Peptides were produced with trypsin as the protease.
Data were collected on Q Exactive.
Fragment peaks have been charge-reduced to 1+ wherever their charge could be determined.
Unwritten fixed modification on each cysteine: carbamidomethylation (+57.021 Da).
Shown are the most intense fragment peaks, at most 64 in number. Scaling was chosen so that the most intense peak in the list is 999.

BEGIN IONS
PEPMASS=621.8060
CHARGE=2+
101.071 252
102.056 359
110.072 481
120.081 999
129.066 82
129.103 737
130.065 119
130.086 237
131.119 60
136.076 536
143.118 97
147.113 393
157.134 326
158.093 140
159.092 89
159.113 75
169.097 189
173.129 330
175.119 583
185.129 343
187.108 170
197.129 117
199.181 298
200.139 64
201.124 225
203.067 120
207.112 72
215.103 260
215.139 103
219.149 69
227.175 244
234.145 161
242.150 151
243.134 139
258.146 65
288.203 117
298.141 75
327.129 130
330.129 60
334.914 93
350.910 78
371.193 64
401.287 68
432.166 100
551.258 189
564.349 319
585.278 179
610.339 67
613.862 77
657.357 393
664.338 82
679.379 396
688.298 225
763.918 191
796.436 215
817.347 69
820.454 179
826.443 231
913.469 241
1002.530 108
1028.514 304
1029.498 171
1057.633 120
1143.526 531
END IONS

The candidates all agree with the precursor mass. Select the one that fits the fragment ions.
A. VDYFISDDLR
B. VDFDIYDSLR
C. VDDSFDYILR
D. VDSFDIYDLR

Answer: C (VDDSFDYILR). The counts of b and y ions that match are 5 for A, 5 for B, 11 for C and 6 for D.

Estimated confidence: 99%
Explained peaks:
immonium F 120.08
immonium Y 136.08
y1-NH3 158.09
y1 175.12
a2 187.11
b2 215.10
y2 288.20
b3 330.13
y3 401.29
y4 564.35
y5 679.38
y6 826.44
y7 913.47
y8 1028.51
y9 1143.53